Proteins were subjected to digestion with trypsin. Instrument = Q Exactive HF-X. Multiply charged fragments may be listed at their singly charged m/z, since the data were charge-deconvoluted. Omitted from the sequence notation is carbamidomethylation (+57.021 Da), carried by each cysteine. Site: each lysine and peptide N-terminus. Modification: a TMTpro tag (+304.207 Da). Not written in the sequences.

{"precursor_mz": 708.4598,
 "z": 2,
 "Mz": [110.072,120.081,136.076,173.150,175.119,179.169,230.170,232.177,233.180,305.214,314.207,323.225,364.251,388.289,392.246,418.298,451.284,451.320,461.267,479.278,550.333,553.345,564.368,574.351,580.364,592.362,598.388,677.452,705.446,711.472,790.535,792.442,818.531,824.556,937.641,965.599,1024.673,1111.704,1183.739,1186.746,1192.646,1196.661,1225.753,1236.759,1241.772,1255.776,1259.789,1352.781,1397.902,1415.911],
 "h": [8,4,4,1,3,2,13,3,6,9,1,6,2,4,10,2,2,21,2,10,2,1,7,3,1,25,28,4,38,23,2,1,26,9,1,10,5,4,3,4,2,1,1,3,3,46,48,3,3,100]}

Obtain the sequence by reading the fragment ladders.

The precursor, m/z 708.4598 with charge state 2+, has neutral mass 1414.905 Da.

Start at 19.018 (water plus a proton) and follow the y series from the C-terminus:
y1 451.320: +432.302 = K(+304.21)
y2 598.388: +147.068 = F
y3 711.472: +113.084 = L/I
y4 824.556: +113.084 = L/I
y5 937.641: +113.085 = L/I
y6 1024.673: +87.032 = S
Last y ion to MH+: 391.24 = S with the terminal +304.21

b-ion ladder, read starting at the N-terminus, from a single proton (1.007):
b1 392.246: +391.239 = S with the terminal +304.21
b2 479.278: +87.032 = S
b3 592.362: +113.084 = L/I
b4 705.446: +113.084 = L/I
b5 818.531: +113.085 = L/I
b6 965.599: +147.068 = F
Difference between MH+ less water and the last b ion: 432.30 = K(+304.21)

The sequence assigned to this spectrum is SSLIIFK, and its computed mass is 1414.904 Da. Note that the steps do not separate L from I.

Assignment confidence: very strong, 99%
Annotation:
  451.320 y1
  598.388 y2
  711.472 y3
  824.556 y4
  937.641 y5
  1024.673 y6
  392.246 b1
  479.278 b2
  592.362 b3
  705.446 b4
  818.531 b5
  965.599 b6
  461.267 b2-H2O
  574.351 b3-H2O
  364.251 a1
  451.284 a2
  564.368 a3
  677.452 a4
  790.535 a5
  1415.911 p
  314.207 internal SLI
  120.081 imm F
  305.214 tag ion